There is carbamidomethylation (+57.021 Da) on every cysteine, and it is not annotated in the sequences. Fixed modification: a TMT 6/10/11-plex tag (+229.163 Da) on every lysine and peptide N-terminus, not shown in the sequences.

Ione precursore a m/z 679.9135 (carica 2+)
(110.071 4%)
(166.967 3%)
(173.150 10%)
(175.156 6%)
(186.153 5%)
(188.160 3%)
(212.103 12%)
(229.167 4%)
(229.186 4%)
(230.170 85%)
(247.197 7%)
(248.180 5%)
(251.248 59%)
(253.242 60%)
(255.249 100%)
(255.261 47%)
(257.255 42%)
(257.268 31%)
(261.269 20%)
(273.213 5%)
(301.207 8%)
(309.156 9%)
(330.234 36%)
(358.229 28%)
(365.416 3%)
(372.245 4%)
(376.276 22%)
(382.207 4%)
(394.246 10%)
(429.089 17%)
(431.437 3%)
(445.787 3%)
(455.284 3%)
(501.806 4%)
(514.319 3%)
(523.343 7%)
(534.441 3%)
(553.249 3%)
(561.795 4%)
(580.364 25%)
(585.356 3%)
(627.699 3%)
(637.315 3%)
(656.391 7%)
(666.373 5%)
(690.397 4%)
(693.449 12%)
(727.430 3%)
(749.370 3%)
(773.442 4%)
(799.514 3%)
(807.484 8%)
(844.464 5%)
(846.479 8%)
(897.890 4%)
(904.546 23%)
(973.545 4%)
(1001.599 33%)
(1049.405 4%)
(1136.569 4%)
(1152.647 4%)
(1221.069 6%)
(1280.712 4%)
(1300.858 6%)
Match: QPPNIGFK
Probability: 99%
Monoisotopic mass: 1357.8124 Da
Error: +0.1 ppm
Bonds covered: 7 of 7
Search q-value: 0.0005
Protein match: Developmentally-regulated GTP-binding protein 1 (A0A3Q2CJ66)
Measured neutral mass: 1357.812 Da
Order not shown by the fragments: none
Labelled peaks:
y1	376.28
y2	523.34
y3	580.36
y4	693.45
y5	807.48
y6	904.55
y7	1001.60
b1	358.23
b2	455.28
b4	666.37
a1	330.23
PPN internal	309.16
PNIG internal	382.21
intact tag	230.17

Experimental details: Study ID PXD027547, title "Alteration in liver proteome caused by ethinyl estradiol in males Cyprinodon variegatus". The sample comes from Cyprinodon variegatus. The sample: run type: fraction series; material: liver; sex: male; TMT mix: 5 ethinyl estradiol 100 ng/L pools and 5 solvent control (DMSO) pools; time: 7 days exposure. The proteins underwent trypsin digestion. The instrument used was LTQ Orbitrap Elite.